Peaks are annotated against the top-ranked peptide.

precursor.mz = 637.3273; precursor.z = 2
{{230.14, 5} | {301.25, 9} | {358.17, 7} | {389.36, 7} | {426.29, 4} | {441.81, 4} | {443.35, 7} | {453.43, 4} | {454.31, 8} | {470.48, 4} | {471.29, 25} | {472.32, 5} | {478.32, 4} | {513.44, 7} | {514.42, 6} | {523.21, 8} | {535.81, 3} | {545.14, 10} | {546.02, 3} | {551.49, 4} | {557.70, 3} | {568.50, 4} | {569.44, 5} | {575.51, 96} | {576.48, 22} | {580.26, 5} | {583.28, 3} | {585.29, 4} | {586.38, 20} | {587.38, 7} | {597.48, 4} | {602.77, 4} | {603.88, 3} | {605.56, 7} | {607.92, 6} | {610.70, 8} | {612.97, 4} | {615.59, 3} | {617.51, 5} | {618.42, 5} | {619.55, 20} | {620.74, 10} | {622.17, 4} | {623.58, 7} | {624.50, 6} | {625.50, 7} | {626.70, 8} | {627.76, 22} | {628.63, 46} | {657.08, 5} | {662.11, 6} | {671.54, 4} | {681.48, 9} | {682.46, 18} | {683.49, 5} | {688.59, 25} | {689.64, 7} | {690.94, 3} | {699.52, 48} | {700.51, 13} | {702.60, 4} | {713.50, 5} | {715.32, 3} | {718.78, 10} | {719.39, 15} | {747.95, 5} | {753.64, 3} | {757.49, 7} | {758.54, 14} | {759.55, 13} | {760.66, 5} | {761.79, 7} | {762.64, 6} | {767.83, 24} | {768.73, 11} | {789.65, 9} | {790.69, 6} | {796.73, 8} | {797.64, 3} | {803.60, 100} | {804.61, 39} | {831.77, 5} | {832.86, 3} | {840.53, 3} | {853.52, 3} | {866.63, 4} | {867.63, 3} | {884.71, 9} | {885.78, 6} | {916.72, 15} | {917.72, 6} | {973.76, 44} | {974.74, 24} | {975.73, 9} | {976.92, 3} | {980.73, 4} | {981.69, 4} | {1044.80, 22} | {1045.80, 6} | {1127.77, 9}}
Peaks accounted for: 575.51 y5 | 688.59 y6 | 803.60 y7 | 916.72 y8 | 973.76 y9 | 1044.80 y10 | 301.25 b3 | 471.29 b5 | 586.38 b6 | 699.52 b7 | 867.63 b9 | 980.73 b10 | 1127.77 b11 | 389.36 y3-H2O | 453.43 b5-H2O | 454.31 b5-NH3 | 568.50 b6-H2O | 569.44 b6-NH3 | 681.48 b7-H2O | 682.46 b7-NH3 | 443.35 a5 | 628.63 precursor-H2O++ | 472.32 b5 iso1 | 576.48 y5 iso1 | 587.38 b6 iso1 | 683.49 b7-NH3 iso1 | 689.64 y6 iso1 | 700.51 b7 iso1 | 804.61 y7 iso1 | 917.72 y8 iso1 | 974.74 y9 iso1 | 1045.80 y10 iso1
Peptide matches: {"NDAGLDIPALM(+15.99)K": "99%"}
PTMs: oxidation on M11
Formula: C54H92N14O19S
Monoisotopic mass: 1272.6384 Da
Precursor mass error: +1.3 ppm
Cleavages seen: 9 of 11
Residues whose order the peaks leave open: N1-D2, P8-A9

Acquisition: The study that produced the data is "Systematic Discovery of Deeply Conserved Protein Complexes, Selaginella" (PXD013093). organism=Selaginella moellendorffii. Sample details: run type: fraction series; material: green tissue; extract: native protein extract, size exclusion chromatography; fraction: SEC fraction 12. Cleavage enzyme: trypsin. The spectra were recorded on Orbitrap Fusion Lumos. Fragment tolerance: 0.5 m/z.